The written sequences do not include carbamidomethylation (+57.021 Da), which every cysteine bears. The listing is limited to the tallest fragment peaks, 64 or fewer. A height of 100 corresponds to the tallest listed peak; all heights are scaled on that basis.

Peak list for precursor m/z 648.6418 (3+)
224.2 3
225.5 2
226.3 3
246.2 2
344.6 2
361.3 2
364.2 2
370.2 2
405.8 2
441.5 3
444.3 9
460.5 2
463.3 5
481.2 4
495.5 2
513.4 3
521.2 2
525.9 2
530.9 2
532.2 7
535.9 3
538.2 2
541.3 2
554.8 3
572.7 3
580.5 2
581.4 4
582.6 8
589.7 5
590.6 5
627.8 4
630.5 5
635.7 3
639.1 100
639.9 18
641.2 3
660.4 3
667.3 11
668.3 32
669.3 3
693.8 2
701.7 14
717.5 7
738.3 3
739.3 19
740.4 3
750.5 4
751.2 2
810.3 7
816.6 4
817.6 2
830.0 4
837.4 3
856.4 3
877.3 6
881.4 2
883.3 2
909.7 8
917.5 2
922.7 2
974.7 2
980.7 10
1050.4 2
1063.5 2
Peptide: VWLRPQPDAAAAGS(+79.97)PRGD (secure)
Modified residues: phosphorylation on S14
Calculated monoisotopic mass: 1942.9051 Da
Error: -0.8 ppm
Cleavages seen: 8 of 17
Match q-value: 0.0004
Fragment ions:
  441.5 y9++
  444.3 y4
  582.6 y12++
  639.1 b12++
  641.2 y7-H3PO4
  667.3 b13++
  668.3 y6
  669.3 y6 iso1
  701.7 b14-H3PO4++
  739.3 y7
  740.4 y7 iso1
  750.5 b15-H3PO4++
  810.3 y8
  830.0 y16++
  881.4 y9

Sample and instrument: Sample details: organism: Chlamydomonas reinhardtii; material: cells; genotype: wild type; medium: photoautotrophic, nitrogen-deficient, air with 5% CO2. For digestion, trypsin was used. MS/MS acquired on LTQ Orbitrap. MS2 resolution: low (0.5 m/z tolerance).